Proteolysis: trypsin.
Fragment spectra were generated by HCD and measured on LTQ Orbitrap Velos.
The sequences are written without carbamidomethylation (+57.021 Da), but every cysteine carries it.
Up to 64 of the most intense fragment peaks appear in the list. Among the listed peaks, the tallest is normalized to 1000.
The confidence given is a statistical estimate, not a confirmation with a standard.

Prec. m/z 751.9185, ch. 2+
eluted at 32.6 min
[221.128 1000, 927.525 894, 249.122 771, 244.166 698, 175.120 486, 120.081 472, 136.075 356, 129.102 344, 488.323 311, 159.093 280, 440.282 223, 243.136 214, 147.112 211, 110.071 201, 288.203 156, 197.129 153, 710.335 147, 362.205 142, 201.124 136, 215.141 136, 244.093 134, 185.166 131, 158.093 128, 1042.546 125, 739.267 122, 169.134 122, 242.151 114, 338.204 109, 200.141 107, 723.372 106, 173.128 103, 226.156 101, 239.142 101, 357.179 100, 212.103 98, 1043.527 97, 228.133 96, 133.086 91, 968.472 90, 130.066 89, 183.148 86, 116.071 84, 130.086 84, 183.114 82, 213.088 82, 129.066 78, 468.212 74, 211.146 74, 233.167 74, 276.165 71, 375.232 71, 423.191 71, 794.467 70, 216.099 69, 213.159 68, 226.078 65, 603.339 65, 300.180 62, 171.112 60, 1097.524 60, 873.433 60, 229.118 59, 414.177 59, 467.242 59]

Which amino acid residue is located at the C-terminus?
Arginine (R)

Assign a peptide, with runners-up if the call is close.
TFLVDPNLDLSIR (confidence 90%)

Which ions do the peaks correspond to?
  221.13 a2
  927.53 y8
  249.12 b2
  175.12 y1
  120.08 F immonium
  488.32 y4
  288.20 y2
  362.21 b3
  201.12 internal-LS
  158.09 y1-NH3
  1042.55 y9
  200.14 internal-NL-CO
  173.13 internal-LS-CO
  212.10 internal-PN
  228.13 internal-NL
  183.11 internal-LS-H2O
  213.09 internal-DP
  375.23 y3
  213.16 internal-LV
  603.34 y5
  229.12 internal-LD

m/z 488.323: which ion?
The peak at m/z 488.323 is y4: the last 4 residues (LSIR), charge 1+.

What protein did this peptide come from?
Gamma-tubulin complex component 2 (Tubgcp2, Q921G8), residues 245 to 257.

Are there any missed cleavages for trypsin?
It has none.